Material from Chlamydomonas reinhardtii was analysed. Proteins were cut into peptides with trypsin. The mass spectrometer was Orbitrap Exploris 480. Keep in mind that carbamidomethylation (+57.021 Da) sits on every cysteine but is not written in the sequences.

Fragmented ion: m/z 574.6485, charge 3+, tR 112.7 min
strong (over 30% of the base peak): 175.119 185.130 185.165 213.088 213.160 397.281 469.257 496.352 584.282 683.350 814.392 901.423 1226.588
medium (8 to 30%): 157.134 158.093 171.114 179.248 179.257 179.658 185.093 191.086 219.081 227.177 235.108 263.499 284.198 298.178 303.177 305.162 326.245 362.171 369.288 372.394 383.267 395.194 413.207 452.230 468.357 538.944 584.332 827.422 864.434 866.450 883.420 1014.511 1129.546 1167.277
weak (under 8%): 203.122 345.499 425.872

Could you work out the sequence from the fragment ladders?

Precursor: m/z 574.6485; charge: 3+; neutral mass: 1720.924 Da.

y ions read from the C-terminal end; the starting point is water plus a proton (19.018):
y1 175.119: +156.101 = R
y3 469.257: +294.138 = a gap consistent with F + F
y4 584.282: +115.025 = D
y5 683.350: +99.068 = V
y6 814.392: +131.042 = M
y7 901.423: +87.031 = S
y8 1014.511: +113.088 = L/I
y9 1129.546: +115.035 = D
y10 1226.588: +97.042 = P
Subtracting the last y ion from MH+: 495.34 = a stretch of undetermined residues

b ions: N-terminus first, starting mass one proton (1.007):
b2 213.160: +212.153 = a gap that could be L/I + V
b3 326.245: +113.085 = L/I
b4 397.281: +71.036 = A
b5 496.352: +99.071 = V

Sequence with mass gaps: [gap 212.153]LAVPDLSMVD[gap 294.138]R. Any L could be I.

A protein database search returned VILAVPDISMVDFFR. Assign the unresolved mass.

- VI: calculated 212.152, observed 212.153
- FF: calculated 294.137, observed 294.138
The peptide's calculated mass is 1720.922 Da.

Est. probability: 99%
Annotated peaks: a2 (185.165), y4 (584.282), y7 (901.423), y5 (683.350), y3 (469.257), b4 (397.281), int(PD) (213.088), y6 (814.392), y1 (175.119), b2 (213.160), int(LA) (185.130), y10 (1226.588), b5 (496.352), b3 (326.245), int(SM-CO) (191.086), y8 (1014.511), int(PDIS) (413.207), int(SM) (219.081), int(LAV) (284.198), a5 (468.357), int(PD-CO) (185.093), y9 (1129.546), int(LA-CO) (157.134), a4 (369.288), y1-NH3 (158.093), y2-NH3 (305.162), y3-NH3 (452.230), int(IL) (227.177), y7-H2O (883.420), int(VDF) (362.171), int(AV) (171.114)